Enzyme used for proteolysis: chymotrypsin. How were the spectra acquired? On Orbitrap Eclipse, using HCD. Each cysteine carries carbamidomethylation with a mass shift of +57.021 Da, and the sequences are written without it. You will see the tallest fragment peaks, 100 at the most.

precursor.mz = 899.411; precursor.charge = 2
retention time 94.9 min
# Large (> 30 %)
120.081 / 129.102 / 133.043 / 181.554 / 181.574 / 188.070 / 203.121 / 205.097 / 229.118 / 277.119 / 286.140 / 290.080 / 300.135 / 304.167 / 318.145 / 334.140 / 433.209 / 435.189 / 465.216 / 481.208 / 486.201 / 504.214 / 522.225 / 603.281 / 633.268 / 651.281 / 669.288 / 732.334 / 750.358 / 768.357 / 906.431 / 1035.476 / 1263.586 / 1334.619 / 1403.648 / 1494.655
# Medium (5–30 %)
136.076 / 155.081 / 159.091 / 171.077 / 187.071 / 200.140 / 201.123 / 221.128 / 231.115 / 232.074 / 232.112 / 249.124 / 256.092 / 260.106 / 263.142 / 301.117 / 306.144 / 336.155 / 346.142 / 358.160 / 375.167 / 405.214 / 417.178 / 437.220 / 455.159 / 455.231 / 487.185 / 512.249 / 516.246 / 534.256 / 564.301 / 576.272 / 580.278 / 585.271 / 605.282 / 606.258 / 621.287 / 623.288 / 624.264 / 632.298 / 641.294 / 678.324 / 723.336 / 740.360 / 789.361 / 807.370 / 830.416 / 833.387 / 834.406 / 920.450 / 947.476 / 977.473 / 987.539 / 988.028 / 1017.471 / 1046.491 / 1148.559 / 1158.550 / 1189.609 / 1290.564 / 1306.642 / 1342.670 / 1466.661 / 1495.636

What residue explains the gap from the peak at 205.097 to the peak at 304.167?
Peak-to-peak difference 99.070; matches valine (V), residue mass 99.068.

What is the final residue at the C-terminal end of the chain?
W (tryptophan).

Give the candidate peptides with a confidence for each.
  LDEPTNHLDLDACVW (99%)

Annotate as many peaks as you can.
  133.043 C(cam) immonium
  159.091 W immonium
  201.123 a2+
  205.097 y1+
  229.118 b2+
  304.167 y2+
  358.160 b3+
  623.288 b11-H2O++
  632.298 b11++
  789.361 b7-H2O+
  807.370 b7+
  920.450 b8+
  1017.471 b9-H2O+
  1035.476 b9+
  1148.559 b10+
  1263.586 b11+
  1334.619 b12+
  1466.661 a13+
  1494.655 b13+

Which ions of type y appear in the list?
y1 and y2.